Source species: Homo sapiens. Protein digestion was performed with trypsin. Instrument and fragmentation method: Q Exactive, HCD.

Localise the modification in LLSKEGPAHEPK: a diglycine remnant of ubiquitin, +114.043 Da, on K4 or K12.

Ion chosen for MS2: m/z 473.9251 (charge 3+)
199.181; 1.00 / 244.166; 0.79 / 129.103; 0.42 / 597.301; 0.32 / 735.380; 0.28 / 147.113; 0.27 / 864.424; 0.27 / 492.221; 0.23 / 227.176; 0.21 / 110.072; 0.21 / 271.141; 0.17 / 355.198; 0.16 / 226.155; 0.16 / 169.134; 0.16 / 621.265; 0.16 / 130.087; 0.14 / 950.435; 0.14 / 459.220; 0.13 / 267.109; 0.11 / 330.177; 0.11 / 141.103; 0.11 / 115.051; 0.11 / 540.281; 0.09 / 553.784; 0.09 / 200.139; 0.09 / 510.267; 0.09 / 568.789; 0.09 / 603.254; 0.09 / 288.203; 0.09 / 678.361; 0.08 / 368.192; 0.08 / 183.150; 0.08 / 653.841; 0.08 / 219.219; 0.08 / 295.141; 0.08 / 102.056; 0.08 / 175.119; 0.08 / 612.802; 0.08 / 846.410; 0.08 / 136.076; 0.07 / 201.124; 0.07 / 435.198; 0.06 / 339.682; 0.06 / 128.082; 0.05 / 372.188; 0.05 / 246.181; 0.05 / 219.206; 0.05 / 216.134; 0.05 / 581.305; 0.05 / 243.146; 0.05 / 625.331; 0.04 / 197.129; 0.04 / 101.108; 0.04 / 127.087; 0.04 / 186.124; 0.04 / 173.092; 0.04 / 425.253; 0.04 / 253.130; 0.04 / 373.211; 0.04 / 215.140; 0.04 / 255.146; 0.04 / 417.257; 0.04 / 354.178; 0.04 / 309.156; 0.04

The modification is located at K4, i.e. LLSK[+114.0429]EGPAHEPK. Putting the modification on K4 matches y1 at 147.113, y2 at 244.166 and y7 at 735.380; putting it on K12 does not.

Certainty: confident
Interpreted peaks: 101.11 [imm. K], 102.06 [imm. E], 110.07 [imm. H], 129.10 [y1-H2O], 130.09 [y1-NH3], 147.11 [y1], 199.18 [a2], 201.12 [int LS], 226.16 [y2-H2O], 227.18 [b2], 244.17 [y2], 267.11 [int HE], 330.18 [int SK[+114.0429]], 339.68 [y6 2+], 354.18 [int K[+114.0429]E-H2O], 355.20 [y3-H2O], 368.19 [y7 2+], 372.19 [int K[+114.0429]E], 373.21 [y3], 435.20 [int PAHE], 459.22 [int SK[+114.0429]E], 510.27 [y4], 553.78 [y9 2+], 581.31 [y5], 597.30 [y10 2+], 653.84 [y11 2+], 678.36 [y6], 735.38 [y7], 846.41 [y8-H2O], 864.42 [y8]